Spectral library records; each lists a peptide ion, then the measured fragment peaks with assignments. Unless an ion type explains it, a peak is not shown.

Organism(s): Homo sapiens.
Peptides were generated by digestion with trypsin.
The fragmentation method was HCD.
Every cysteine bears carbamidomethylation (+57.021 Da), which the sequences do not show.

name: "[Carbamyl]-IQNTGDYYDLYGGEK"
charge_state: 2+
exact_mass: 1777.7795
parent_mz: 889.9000
mz_values: [129.10,130.09,136.08,147.11,157.10,229.12,243.11,274.10,279.10,285.16,390.20,553.26,666.35,781.37,802.84,944.44,1107.50,1222.52,1380.59,1494.65]
intensity_values: [55,13,20,34,32,27,13,25,13,18,100,76,62,78,30,60,71,30,29,63]
assignment: ["a1","y1-NH3","imm. Y","y1","b1","internal DL","internal QN","internal TGD","internal DY","b2","y4","y5","y6","y7","y14-H2O++","y8","y9","y10","y12","y13"]
Confidence: almost certain

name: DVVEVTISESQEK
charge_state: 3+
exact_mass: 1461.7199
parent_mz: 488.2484
mz_values: [129.10,147.11,187.11,187.14,189.09,201.12,215.10,215.14,216.10,217.08,229.12,258.15,276.16,312.15,314.17,328.19,330.17,387.19,415.22,443.21,491.25,514.29,542.28,602.28,620.29,625.32,643.32,689.31,707.32,820.40,921.45,1020.53]
intensity_values: [16,3,78,18,9,26,30,10,3,13,40,8,13,8,21,8,3,7,3,29,42,3,8,11,21,11,4,8,100,14,18,10]
assignment: ["y1-H2O","y1","a2","internal TI-CO","internal SE-CO","internal VT","b2","internal TI","internal SQ","internal SE","internal VE","y2-H2O","y2","internal EVT-H2O","b3","internal VVE","internal EVT","y3-NH3","a4","b4","y4","a5","b5","y5-H2O","y5","b6-H2O","b6","y6-H2O","y6","y7","y8","y9"]
Confidence: almost certain

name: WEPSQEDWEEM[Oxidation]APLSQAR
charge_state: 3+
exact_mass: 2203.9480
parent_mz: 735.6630
mz_values: [159.09,175.12,183.15,211.15,246.16,259.08,277.09,288.14,295.14,313.15,316.13,336.20,371.72,374.22,388.12,406.13,431.16,442.20,461.25,557.23,574.34,628.28,654.37,671.39,742.43,743.30,757.32,825.46,854.33,855.33,872.35,889.47,913.43,945.42,954.51,1018.51,1058.42,1147.56,1187.48,1316.51]
intensity_values: [13,5,5,3,4,3,4,7,4,5,14,19,2,3,7,4,2,8,19,18,9,3,4,100,27,4,4,6,2,3,9,8,2,3,5,6,5,2,3,3]
assignment: ["imm. W","y1","internal PL-CO","internal PL","y2","internal EM[Oxidation]-H2O","internal EM[Oxidation]","a2","internal PSQ-H2O","internal PSQ","b2","y6++","y7++","y3","internal EEM[Oxidation]-H2O","internal EEM[Oxidation]","internal EDW","internal EPSQ","y4","internal PSQED","y5","b5","y6-NH3","y6","y7","internal PSQEDW","b6","y8-CH4SO","b7-H2O","b7-NH3","b7","y8","y16-CH4SO++","y16++","y9-CH4SO","y9","b8","y10","b9","b10"]
Confidence: almost certain